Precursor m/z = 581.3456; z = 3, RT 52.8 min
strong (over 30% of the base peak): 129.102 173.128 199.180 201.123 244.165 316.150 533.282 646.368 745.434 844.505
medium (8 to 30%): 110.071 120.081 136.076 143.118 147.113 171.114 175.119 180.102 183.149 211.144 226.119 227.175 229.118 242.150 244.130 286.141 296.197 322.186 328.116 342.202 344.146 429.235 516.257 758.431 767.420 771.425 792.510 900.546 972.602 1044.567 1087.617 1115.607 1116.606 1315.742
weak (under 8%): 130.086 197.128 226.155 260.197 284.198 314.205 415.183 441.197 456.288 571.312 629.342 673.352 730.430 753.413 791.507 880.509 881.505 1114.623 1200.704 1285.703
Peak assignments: 175.119 is y(1); 322.186 is y(2); 533.282 is y(4); 646.368 is y(5); 745.434 is y(6); 844.505 is y(7); 972.602 is y(8); 1087.617 is y(9); 1200.704 is y(10); 1315.742 is y(11); 758.431 is y(13)++; 227.175 is b(2); 314.205 is b(3); 516.257 is y(4)-NH3; 629.342 is y(5)-NH3; 296.197 is b(3)-H2O; 880.509 is b(8)-H2O; 881.505 is b(8)-NH3; 199.180 is a(2); 173.128 is int LS-CO; 183.149 is int LP-CO; 201.123 is int LS; 211.144 is int LP; 229.118 is int ID; 244.130 is int DK; 316.150 is int SID; 342.202 is int IDL; 344.146 is int DLD; 429.235 is int LSID; 120.081 is Imm-F
Top candidate: LLSIDLDKVVLPNFR
Confidence: 99%
Modifications: none; Elemental formula: C81H136N20O22; Theoretical neutral mass: 1741.0138 Da; Precursor error: +0.7 ppm; Share of listed intensity explained: 65%; Neutral mass: 1741.015 Da; Stretches of unproven order: P12-N13

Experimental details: Fragmentation = HCD. Source: synthetic peptides.